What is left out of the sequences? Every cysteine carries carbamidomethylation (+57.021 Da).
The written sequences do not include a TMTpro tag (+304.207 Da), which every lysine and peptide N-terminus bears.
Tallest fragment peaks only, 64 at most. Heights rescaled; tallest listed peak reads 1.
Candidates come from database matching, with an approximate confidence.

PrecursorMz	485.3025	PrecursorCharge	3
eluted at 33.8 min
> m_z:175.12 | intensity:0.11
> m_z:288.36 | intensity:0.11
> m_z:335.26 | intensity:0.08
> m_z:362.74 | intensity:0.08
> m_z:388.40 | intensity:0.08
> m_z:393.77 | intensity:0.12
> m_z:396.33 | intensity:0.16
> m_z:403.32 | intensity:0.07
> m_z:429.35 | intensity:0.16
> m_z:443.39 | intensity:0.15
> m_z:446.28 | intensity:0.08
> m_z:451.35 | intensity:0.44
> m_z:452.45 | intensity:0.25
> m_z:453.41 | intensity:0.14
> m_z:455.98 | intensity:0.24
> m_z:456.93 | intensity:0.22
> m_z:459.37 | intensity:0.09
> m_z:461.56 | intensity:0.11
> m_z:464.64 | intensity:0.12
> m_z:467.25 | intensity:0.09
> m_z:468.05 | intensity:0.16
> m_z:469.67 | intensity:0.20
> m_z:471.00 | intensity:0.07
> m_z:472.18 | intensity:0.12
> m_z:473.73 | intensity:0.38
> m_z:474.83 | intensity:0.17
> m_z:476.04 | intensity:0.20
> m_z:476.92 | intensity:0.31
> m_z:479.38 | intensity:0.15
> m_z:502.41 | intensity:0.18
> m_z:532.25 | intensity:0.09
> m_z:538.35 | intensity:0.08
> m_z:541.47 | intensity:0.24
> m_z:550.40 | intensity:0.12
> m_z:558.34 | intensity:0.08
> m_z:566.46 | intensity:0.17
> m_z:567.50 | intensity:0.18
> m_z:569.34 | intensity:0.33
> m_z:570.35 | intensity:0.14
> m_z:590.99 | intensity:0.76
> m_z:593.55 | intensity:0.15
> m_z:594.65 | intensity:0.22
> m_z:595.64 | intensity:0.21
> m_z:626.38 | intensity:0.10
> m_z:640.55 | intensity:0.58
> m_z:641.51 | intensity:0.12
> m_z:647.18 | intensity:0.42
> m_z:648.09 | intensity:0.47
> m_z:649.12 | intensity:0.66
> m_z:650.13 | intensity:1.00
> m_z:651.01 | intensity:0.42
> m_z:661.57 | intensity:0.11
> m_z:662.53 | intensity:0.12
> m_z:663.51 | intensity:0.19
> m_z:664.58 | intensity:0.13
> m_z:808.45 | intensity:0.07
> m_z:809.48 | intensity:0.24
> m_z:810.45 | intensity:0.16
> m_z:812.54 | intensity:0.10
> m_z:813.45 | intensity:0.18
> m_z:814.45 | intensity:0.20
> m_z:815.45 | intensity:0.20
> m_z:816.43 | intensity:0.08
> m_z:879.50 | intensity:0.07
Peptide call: RNPNVPVVVR
Assignment confidence: 99%
Alternative assignments: none found
Modified residues: only the fixed ones
Elemental formula: C58[13C]7H113N19[15N]2O16
Intensity explained: 22%
Backbone bonds with an ion: 7 of 9
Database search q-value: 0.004
Organism: Homo sapiens
Order not shown by the fragments: R1-N2, P3-N4
Explained peaks:
175.12,y_1
288.36,b_2++
393.77,b_4++
443.39,b_5++
472.18,y_4
479.38,precursor-H2O+++
541.47,b_7++
558.34,b_2-NH3
569.34,y_5
570.35,y_5 isotope
590.99,b_8++
640.55,b_9++
879.50,y_8

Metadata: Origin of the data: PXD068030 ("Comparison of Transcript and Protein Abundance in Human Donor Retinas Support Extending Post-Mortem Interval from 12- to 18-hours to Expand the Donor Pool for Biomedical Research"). The sample material stems from Homo sapiens. Recorded for this sample: material: retina (macular punch inferior to fovea); mixed in multiplex: post-mortem interval 12 h and 18 h, 7 donors; fraction: high pH fraction 23% acetonitrile. The proteins were cleaved with trypsin. The peptide ions were fragmented by CID; the mass spectrometer was Orbitrap Eclipse. Low-resolution MS/MS; allow 0.5 m/z on fragment masses.